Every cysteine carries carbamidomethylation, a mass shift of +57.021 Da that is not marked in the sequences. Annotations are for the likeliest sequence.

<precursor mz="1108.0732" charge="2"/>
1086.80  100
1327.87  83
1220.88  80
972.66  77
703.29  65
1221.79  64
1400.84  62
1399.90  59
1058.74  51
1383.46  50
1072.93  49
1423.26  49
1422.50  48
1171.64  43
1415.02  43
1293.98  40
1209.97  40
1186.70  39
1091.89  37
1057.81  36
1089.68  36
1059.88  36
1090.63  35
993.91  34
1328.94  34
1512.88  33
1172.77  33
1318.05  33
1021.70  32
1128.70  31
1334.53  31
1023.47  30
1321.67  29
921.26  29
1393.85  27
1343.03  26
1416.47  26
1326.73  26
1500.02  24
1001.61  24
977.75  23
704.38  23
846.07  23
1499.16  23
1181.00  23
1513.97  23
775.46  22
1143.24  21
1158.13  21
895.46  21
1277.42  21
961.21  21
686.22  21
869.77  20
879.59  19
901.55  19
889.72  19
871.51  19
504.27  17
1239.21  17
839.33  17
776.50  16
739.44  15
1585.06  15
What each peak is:
  1057.81 y(9)
  1186.70 y(10)
  1343.03 y(12)
  1399.90 y(13)
  1512.88 y(14)
  504.27 b(4)
  703.29 b(6)
  686.22 b(6)-NH3
  1001.61 a(10)
  704.38 b(6) 13C
  1400.84 y(13) 13C
  1513.97 y(14) 13C
Sequence: (+43.01)-TDMIQALGGVEGILEHTLFK
Reliability: very weak, 35%
Lower-ranked matches: other - moderate, 65%
Observed mass: 2214.132 Da

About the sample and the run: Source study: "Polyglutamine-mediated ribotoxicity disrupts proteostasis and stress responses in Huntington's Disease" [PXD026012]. The study covers Homo sapiens and Mus musculus. The sample: method: CID, ion trap MS/MS peak list (MaxQuant). Proteins were subjected to digestion with trypsin. Fragments were measured at unit resolution, so match them within 0.5 m/z.